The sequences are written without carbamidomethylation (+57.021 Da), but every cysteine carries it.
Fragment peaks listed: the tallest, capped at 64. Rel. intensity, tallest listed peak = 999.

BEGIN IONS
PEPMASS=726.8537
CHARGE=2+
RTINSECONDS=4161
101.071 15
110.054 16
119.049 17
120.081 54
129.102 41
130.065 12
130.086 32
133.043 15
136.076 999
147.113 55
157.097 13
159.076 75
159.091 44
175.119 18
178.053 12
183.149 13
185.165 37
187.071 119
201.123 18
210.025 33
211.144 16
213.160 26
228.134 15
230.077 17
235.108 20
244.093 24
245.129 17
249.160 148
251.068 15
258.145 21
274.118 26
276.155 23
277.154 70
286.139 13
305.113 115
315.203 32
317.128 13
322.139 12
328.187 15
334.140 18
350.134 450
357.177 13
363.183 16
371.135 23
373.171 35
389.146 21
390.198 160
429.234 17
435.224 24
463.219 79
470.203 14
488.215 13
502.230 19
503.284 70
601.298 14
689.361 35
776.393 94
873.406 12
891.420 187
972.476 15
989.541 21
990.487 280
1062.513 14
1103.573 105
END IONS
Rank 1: DAYIVDSWINEK (confidence 99%)
Modified residues: none | Molecular formula: C66H97N15O22 | Explained intensity: 85% | Cleavages seen: 10 of 11 | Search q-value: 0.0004 | From protein: Calponin-homology (CH) domain-containing protein (PLOB_00033707, A0ABN8P0T3) | Position in protein: 892-903
Peak labels:
147.113: y1
276.155: y2
390.198: y3
503.284: y4
689.361: y5
776.393: y6
891.420: y7
990.487: y8
1103.573: y9
187.071: b2
350.134: b3
463.219: b4
129.102: y1-H2O
130.086: y1-NH3
258.145: y2-H2O
373.171: y3-NH3
873.406: y7-H2O
972.476: y8-H2O
159.076: a2
322.139: a3
435.224: a4
185.165: internal-IV-CO
213.160: internal-IV
228.134: internal-IN
235.108: internal-AY
244.093: internal-NE
249.160: internal-YI-CO
274.118: internal-SW
277.154: internal-YI
328.187: internal-IVD
357.177: internal-INE
371.135: internal-DSW-H2O
389.146: internal-DSW
488.215: internal-VDSW
502.230: internal-DSWI
136.076: imm Y
159.091: imm W

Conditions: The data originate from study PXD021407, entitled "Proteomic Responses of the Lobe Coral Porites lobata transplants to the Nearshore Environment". Material from Porites lobata was analysed. Recorded for this sample: material: coral fragment; extract: host S9 post-mitochondrial protein fraction, tryptic digest. Digestion: trypsin. The spectra come from Q Exactive, and fragmentation was by HCD.